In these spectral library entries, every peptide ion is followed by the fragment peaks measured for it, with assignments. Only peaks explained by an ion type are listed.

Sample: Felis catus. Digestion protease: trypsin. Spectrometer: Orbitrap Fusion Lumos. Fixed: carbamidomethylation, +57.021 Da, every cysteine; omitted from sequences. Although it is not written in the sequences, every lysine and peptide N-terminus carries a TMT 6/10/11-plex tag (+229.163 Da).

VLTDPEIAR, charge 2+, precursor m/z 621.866
158.092 2 y1-NH3
175.118 13 y1
227.102 6 int PE
229.129 4 y2-NH3
230.169 22 intact tag
301.243 8 a1
329.238 13 b1
340.186 3 int PEI
342.213 2 y3-NH3
359.239 7 y3
442.322 7 b2
543.369 5 b3
568.308 5 y5-NH3
585.334 100 y5
640.385 2 b4-H2O
658.396 72 b4
884.490 15 b6
914.492 8 y8
997.575 3 b7
Chance of being right: 99%

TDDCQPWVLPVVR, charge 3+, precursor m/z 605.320
101.070 12 immonium Q
133.042 12 immonium C(cam)
175.118 23 y1
230.169 27 intact tag
256.143 28 int PW-CO
284.138 25 int PW
383.206 15 int PWV
446.243 24 b2
453.281 17 y4-NH3
470.307 58 y4
561.270 82 b3
583.391 53 y5
682.458 82 y6
693.302 14 a4
721.300 40 b4
821.363 28 a5
849.358 74 b5
868.537 43 y7
965.589 100 y8
Chance of being right: 99%

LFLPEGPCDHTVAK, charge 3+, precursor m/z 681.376
110.071 60 immonium H
230.169 100 intact tag
315.259 20 a1
343.253 52 b1
376.275 79 y1
447.312 48 y2
490.319 59 b2
546.380 39 y3
598.307 16 y9-H2O^2
603.405 61 b3
607.315 23 y9^2
647.427 37 y4
675.375 23 prec-H2O^3
720.360 21 y11^2
784.485 16 y5
829.501 25 b5
886.518 25 b6
1258.628 27 b9
Chance of being right: 99%

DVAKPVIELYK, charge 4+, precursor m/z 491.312
102.055 4 immonium E
136.075 16 immonium Y
169.133 5 int PV-CO
197.128 4 int PV
230.170 24 intact tag
243.133 2 int IE
270.172 3 y2^2
345.196 4 b1
376.275 100 y1
436.783 66 b4^2
444.264 4 b2
485.309 5 b5^2
534.843 56 b6^2
539.338 41 y2
591.385 27 b7^2
652.420 13 y3
655.905 43 b8^2
712.447 5 b9^2
763.450 4 y4-H2O
781.463 7 y4
Chance of being right: 99%

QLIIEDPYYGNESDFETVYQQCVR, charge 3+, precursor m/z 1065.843
120.080 15 immonium F
136.075 36 immonium Y
172.071 5 int GN
175.118 15 y1
230.169 18 intact tag
244.091 7 int NE
358.228 24 b1
434.217 8 y3
471.312 45 b2
562.275 13 y4
584.396 56 b3
690.335 14 y5
697.479 29 b4
826.521 29 b5
836.365 6 y6-NH3
853.396 59 y6
941.548 100 b6
952.464 13 y7
1053.510 26 y8
1182.551 18 y9
1201.667 19 b8
1329.623 10 y10
1364.719 12 b9
1444.655 11 y11
Chance of being right: 99%

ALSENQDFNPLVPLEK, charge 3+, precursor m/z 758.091
120.080 13 immonium F
183.148 15 int PL-CO
211.143 13 int PL
230.169 10 intact tag
244.092 3 int EN
262.117 3 int FN
301.206 5 b1
310.211 3 int PLV
325.186 3 int NPL
358.230 10 y4^2
376.274 15 y1
414.290 11 b2
501.321 7 b3
505.317 20 y2
618.400 10 y3
630.364 12 b4
697.441 3 y4-H2O
715.453 100 y4
744.406 10 b5
814.520 13 y5
872.464 10 b6
970.467 5 b7-NH3
987.490 35 b7
1024.657 7 y7
1106.560 3 a8
1134.560 13 b8
1220.608 3 a9
1231.569 4 b9-NH3
1248.601 29 b9
Chance of being right: 99%